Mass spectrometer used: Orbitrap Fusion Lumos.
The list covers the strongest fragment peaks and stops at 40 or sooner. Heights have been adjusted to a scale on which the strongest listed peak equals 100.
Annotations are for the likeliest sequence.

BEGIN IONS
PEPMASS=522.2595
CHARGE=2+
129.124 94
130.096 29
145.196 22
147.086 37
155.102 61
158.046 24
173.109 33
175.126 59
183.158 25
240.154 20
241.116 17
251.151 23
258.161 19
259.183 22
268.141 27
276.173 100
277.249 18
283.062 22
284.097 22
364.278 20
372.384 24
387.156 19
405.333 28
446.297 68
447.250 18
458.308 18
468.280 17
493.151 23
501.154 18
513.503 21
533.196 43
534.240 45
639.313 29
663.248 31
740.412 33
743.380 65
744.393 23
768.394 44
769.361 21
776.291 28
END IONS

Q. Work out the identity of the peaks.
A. 240.154 = a2, 258.161 = y2-H2O, 268.141 = b2, 276.173 = y2, 534.240 = y4, 639.313 = b5

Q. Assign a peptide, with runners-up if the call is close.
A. [-17.0265]-QRLEEETR [confident, 99%]

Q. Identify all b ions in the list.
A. b2 and b5.